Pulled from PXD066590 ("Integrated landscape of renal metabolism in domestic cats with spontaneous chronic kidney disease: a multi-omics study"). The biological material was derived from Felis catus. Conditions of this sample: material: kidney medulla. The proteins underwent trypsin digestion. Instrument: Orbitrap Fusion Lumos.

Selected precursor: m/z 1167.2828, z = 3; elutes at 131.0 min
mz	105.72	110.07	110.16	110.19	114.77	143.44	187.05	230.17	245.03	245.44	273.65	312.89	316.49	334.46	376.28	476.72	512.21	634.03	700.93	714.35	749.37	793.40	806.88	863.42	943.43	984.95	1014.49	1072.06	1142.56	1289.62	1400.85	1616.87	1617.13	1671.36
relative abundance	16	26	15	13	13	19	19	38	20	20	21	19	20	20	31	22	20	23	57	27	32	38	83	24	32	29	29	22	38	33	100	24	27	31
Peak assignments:
376.28 → y1
1400.85 → y8
700.93 → y8²⁺
793.40 → b5
1142.56 → b8
1289.62 → b9
749.37 → b11²⁺
806.88 → b12²⁺
863.42 → b13²⁺
943.43 → b14²⁺
984.95 → b15-H2O²⁺
110.07 → H immonium
230.17 → whole tag
Likeliest peptide: [+229.1629]-EFSAETFTFHADLC[+57.0215]TLPEAEK[+229.1629]QIK[+229.1629] 0.90
Modified residues: a TMT 6/10/11-plex tag on the N-terminus, carbamidomethylation on C14, a TMT 6/10/11-plex tag on K21 and a TMT 6/10/11-plex tag on K24
Monoisotopic mass: 3498.8313 Da
Precursor error: -1.4 ppm
Explained intensity: 56%
Bond coverage: 9 of 23
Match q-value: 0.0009
From protein: Albumin (ALB, P49064)
Observed mass: 3498.827 Da
Residues the ladder does not order: E1-E5, T6-T8, H10-A11, T15-L16, P17-I23